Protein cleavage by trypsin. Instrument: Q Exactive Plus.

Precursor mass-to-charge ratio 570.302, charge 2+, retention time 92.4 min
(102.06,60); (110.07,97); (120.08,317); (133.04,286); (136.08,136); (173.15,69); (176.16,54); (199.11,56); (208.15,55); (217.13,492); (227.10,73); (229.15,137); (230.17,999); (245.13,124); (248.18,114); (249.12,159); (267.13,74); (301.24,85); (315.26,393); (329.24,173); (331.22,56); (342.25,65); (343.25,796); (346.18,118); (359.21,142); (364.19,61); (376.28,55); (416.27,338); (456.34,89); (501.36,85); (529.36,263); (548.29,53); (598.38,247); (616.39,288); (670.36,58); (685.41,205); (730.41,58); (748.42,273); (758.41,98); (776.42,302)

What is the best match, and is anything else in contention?
[+229.1629]-VSISC[+57.0215]PFT
Conf.: 0.99

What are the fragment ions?
230.17 tag ion; 416.27 b2; 120.08 F immonium; 776.42 b5; 616.39 b4; 133.04 C(cam) immonium; 748.42 a5; 529.36 b3; 598.38 b4-H2O; 329.24 b1; 249.12 y2-H2O; 346.18 y3-H2O; 758.41 b5-H2O; 301.24 a1; 501.36 a3; 267.13 y2; 364.19 y3; 102.06 y1-H2O

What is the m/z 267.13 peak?
Peak m/z 267.13 -> y2: the last 2 residues (FT), charge 1+.

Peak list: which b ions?
b1, b2, b3, b4 and b5.

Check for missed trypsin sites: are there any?
The peptide contains none.

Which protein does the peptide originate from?
Polymeric immunoglobulin receptor (PIGR, A0A9L0T780), residues 248 to 255.